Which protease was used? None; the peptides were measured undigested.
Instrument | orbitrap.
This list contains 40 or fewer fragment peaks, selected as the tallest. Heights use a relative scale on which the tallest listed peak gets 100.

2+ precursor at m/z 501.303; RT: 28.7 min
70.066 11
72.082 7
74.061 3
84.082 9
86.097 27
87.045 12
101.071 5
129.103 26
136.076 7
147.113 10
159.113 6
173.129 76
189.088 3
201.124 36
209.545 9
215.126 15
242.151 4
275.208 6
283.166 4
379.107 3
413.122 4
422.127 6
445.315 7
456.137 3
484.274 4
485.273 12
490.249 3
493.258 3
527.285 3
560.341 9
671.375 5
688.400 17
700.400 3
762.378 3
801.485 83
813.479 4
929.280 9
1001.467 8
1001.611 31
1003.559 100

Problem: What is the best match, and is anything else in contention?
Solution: TVIQDGIKK
Estimated probability: 0.99

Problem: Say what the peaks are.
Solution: y(7) = 801.49, a(2) = 173.13, b(2) = 201.12, imm(L/I) = 86.10, y(1)-H2O = 129.10, y(6) = 688.40, y(1) = 147.11, y(5) = 560.34, imm(K-NH3) = 84.08, imm(V) = 72.08, y(4) = 445.32, y(2) = 275.21, imm(Q) = 101.07, y(6)-NH3 = 671.38, int. IQ = 242.15, a(1) = 74.06

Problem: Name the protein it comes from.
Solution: General transcription factor 3C polypeptide 1 (GTF3C1, Q12789), residues 678 to 686.

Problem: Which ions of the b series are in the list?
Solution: b2.

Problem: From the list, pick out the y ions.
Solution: y1, y2, y4, y5, y6 and y7.